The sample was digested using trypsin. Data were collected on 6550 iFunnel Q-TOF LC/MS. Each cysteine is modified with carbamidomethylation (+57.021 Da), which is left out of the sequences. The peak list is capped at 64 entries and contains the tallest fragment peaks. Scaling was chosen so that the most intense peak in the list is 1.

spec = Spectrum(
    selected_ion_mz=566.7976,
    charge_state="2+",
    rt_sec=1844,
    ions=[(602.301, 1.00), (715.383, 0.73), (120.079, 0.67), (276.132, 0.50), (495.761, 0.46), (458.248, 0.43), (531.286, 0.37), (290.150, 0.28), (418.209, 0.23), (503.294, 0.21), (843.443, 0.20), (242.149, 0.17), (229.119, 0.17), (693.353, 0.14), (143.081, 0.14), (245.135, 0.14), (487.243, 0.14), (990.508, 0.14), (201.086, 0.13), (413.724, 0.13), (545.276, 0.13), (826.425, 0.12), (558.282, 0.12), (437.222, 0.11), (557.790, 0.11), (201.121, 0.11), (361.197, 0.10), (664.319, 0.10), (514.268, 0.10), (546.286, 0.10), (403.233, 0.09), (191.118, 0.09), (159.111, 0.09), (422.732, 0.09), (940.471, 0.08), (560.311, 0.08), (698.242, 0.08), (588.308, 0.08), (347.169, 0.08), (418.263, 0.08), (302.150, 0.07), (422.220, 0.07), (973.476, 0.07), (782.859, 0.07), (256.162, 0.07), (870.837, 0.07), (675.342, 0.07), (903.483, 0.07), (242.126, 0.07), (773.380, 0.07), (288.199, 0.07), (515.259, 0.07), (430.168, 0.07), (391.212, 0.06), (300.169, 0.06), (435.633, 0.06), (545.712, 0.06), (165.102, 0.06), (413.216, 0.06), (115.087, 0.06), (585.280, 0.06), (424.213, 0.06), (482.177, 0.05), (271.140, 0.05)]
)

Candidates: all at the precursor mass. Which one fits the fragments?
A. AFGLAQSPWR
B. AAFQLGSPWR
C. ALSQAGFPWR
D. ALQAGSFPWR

The answer is B, AAFQLGSPWR. Compare the matched b and y ions: 7 for A, 15 for B, 4 for C and 4 for D.

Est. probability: 99%
Peaks accounted for:
a2	115.087
F immonium	120.079
b2	143.081
int. QL	242.149
int. FQ	276.132
b3	290.150
int. AFQ	347.169
y2	361.197
y7-H2O++	413.216
b4	418.209
y7++	422.220
y3	458.248
y8-NH3++	487.243
y8++	495.761
a5	503.294
b5-NH3	514.268
b5	531.286
y4	545.276
p-H2O++	557.790
p-NH3++	558.282
y5-NH3	585.280
b6	588.308
y5	602.301
b7	675.342
y6	715.383
y7-NH3	826.425
y7	843.443
b9-H2O	940.471
y8-NH3	973.476
y8	990.508